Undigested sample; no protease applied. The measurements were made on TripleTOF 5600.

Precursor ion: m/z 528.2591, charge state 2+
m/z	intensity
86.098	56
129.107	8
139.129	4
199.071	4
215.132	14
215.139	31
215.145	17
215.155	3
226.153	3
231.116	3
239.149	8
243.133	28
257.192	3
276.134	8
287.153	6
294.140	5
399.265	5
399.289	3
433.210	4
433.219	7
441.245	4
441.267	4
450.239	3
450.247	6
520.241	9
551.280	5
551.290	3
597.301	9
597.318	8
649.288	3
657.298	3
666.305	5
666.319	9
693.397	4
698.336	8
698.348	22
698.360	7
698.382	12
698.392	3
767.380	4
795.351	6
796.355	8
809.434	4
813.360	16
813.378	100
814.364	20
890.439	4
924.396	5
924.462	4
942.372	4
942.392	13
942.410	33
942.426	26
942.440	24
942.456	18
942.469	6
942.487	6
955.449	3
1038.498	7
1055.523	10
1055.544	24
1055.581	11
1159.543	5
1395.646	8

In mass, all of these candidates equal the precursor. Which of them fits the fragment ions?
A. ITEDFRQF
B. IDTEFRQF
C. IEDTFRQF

IEDTFRQF, choice C. Match counts for b and y ions: 6 for A, 5 for B and 8 for C.

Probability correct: 99%
Peaks accounted for: {"y6": 813.378, "imm L/I": 86.098, "a2": 215.139, "b2": 243.133, "y7": 942.426, "y4": 597.318, "y2-H2O": 276.134, "y6-NH3": 796.355, "y3-NH3": 433.219, "y5": 698.360, "y3": 450.247, "y2": 294.140, "b7": 890.439}